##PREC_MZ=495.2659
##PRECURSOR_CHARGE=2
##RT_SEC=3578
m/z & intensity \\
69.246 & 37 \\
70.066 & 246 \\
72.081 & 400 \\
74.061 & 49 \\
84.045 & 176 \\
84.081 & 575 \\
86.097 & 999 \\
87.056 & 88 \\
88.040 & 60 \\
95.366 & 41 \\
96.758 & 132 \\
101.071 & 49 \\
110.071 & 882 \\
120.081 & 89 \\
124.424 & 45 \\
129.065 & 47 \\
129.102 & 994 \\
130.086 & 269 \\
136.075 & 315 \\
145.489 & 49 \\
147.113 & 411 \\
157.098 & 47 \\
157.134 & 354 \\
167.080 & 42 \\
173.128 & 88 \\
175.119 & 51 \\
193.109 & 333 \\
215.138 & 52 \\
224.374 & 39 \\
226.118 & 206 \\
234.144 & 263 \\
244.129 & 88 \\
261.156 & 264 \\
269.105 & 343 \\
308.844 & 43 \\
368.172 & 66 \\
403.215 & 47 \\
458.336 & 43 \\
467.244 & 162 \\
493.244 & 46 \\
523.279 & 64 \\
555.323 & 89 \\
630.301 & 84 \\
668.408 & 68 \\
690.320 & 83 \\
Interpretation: HMVVYVNK (very strong, 99%)
Modifications: none
Elemental formula: C45H72N12O11S
Precursor error: +0.8 ppm
Matched intensity: 57%
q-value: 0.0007
Peak assignments: imm(V) (72.081) | imm(K-NH3) (84.081) | imm(N) (87.056) | imm(H) (110.071) | y1-H2O (129.102) | y1-NH3 (130.086) | imm(Y) (136.075) | y1 (147.113) | y2-NH3 (244.129) | y2 (261.156) | b2 (269.105) | b3 (368.172) | b4 (467.244) | internal MVVY (493.244) | y4 (523.279) | b5 (630.301)

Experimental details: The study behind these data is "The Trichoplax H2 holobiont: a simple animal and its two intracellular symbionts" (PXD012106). In terms of species, the sample is from Trichoplax sp. H2. The sample: material: whole animals. The enzyme used for digestion was trypsin. Instrument: Q Exactive; fragmentation: HCD.